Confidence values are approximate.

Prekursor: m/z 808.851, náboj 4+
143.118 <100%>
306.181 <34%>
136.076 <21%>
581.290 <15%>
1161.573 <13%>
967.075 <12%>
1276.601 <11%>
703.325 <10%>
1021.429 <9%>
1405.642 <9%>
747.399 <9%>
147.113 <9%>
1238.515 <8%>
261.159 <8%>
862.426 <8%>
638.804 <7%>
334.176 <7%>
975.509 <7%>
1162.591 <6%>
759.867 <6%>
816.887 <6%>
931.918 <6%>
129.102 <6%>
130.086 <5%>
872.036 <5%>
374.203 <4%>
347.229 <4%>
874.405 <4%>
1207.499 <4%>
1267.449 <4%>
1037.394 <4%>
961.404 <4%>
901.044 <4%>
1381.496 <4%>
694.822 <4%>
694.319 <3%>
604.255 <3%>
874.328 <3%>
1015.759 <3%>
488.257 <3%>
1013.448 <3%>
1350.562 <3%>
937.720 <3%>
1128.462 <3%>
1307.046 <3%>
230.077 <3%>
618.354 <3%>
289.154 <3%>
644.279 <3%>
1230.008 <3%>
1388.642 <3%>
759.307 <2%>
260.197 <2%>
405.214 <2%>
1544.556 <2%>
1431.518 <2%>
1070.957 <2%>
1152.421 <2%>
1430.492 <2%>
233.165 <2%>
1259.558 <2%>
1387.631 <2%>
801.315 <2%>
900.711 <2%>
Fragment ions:
129.102  y1-H2O
130.086  y1-NH3
136.076  Imm-Y
143.118  a1
147.113  y1
230.077  DN internal
260.197  y2
306.181  a2
334.176  b2
347.229  y3
374.203  y6++
405.214  b3
488.257  y8++
581.290  y10++
604.255  b10++
618.354  y5
638.804  y11++
694.319  y12-H2O++
694.822  y12-H2O++ M+1
703.325  y12++
747.399  y6
759.867  y13++
816.887  y14++
862.426  y7
874.405  y15++
900.711  y23+++
901.044  y23+++ M+1
931.918  y16++
967.075  y25+++
975.509  y8
1013.448  y17++
1021.429  y26+++
1070.957  y18++
1161.573  y10
1207.499  b10
1230.008  y21-NH3++
1238.515  y21++
1276.601  y11
1307.046  y22++
1350.562  y23++
1387.631  y12-H2O
1388.642  y12-H2O M+1
1405.642  y12
Best match: [Carbamidomethyl]-LYAQSHGYDDYDDNLEDGEIDERDSLK, probability 0.85
Elemental formula: C136H198N36O56
Monoisotopic mass: 3231.3752 Da
Precursor neutral mass: 3231.375 Da
Residues the ladder does not order: G7-D9, G18-E19, R23-D24

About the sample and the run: The proteins had been digested by trypsin. Instrument: Orbitrap Exploris 480, HCD.